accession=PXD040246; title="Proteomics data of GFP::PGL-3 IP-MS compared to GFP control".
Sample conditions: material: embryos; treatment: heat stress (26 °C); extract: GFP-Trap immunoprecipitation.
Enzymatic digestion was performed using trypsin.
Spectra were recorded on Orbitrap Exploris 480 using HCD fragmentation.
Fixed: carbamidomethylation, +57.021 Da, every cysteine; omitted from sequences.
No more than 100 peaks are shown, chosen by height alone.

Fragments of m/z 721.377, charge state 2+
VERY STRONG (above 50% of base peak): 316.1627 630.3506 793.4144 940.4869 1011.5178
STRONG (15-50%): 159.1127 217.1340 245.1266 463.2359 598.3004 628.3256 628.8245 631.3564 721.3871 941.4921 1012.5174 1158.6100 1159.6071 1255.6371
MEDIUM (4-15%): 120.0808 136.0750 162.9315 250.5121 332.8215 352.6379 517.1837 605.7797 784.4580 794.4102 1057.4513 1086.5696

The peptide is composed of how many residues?
The peptide has 13 residues.

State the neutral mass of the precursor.
1440.739 Da, the result of (m/z minus 1.00728) times 2.

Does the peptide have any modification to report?
No.

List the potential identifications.
SVPFAFYPSITGR, probability 99%

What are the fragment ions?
{"630.3506": "y6", "1011.5178": "y9", "940.4869": "y8", "316.1627": "y3-NH3", "793.4144": "y7", "217.1340": "internal-PF-CO", "245.1266": "internal-PF", "628.3256": "y11 2+", "159.1127": "a2", "1012.5174": "y9 isotope", "1255.6371": "y11", "941.4921": "y8 isotope", "631.3564": "y6 isotope", "628.8245": "y11 2+ isotope", "120.0808": "immonium F", "136.0750": "immonium Y"}

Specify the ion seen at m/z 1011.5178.
What appears at m/z 1011.5178 is y9, namely the last 9 residues (AFYPSITGR), charge 1+.